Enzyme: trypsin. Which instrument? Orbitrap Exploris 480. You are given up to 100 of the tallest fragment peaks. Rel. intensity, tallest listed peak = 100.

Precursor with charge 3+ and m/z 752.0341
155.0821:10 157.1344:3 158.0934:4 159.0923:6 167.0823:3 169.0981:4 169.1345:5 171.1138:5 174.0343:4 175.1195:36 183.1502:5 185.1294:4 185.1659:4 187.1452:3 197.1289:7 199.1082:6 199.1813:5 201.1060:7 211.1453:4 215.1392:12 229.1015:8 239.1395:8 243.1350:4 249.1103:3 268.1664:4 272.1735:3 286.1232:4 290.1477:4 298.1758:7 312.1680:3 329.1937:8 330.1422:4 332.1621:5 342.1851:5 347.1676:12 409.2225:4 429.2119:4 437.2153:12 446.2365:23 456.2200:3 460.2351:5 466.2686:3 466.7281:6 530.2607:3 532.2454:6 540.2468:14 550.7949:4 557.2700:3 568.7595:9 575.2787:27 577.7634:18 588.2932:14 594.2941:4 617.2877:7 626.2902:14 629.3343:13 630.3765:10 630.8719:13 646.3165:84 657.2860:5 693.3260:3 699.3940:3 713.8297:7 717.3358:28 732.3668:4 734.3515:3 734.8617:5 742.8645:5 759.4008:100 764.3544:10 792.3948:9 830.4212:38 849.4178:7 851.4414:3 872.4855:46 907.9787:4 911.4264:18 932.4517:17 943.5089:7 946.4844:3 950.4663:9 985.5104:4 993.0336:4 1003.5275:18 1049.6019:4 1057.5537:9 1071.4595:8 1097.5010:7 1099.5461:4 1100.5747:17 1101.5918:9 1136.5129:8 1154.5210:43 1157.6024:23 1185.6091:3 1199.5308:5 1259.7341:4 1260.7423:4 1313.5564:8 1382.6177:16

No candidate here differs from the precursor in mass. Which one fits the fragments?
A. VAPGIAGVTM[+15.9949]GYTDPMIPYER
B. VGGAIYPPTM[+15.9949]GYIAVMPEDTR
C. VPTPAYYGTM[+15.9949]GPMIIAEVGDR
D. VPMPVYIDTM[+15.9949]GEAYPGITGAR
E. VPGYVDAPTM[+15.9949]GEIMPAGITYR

The peptide is VPTPAYYGTM[+15.9949]GPMIIAEVGDR (C). Ion types: b and y; matched: 3 for A, 2 for B, 22 for C, 2 for D and 2 for E.

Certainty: secure, 98%
Peaks accounted for: 175.1195 y1, 290.1477 y2, 347.1676 y3, 446.2365 y4, 575.2787 y5, 646.3165 y6, 759.4008 y7, 872.4855 y8, 1003.5275 y9, 1100.5747 y10, 550.7949 y10++, 1157.6024 y11, 197.1289 b2, 298.1758 b3, 466.2686 b5, 629.3343 b6, 792.3948 b7, 849.4178 b8, 950.4663 b9, 1097.5010 b10, 1154.5210 b11, 1382.6177 b13, 158.0934 y1-NH3, 330.1422 y3-NH3, 429.2119 y4-NH3, 557.2700 y5-H2O, 985.5104 y9-H2O, 932.4517 b9-H2O, 1136.5129 b11-H2O, 169.1345 a2, 155.0821 int(GP), 157.1344 int(IA-CO), 169.0981 int(PA), 171.1138 int(PT-CO), 185.1294 int(IA), 199.1082 int(PT), 201.1060 int(PM-CO), 229.1015 int(PM), 286.1232 int(GPM), 332.1621 int(PAY), 342.1851 int(PMI), 530.2607 int(PTPAY), 693.3260 int(PTPAYY)
Probably mixed in: DALHPTEFC[+57.0215]QNLLEQMGPR, 3+, precursor 752.69. Ions: 272.1735 y2, 329.1937 y3, 437.2153 b4, 460.2351 y4, 588.2932 y5, 717.3358 y6, 764.3544 b7, 830.4212 y7, 911.4264 b8, 943.5089 y8, 1057.5537 y9, 1071.4595 b9, 1185.6091 y10, 1313.5564 b11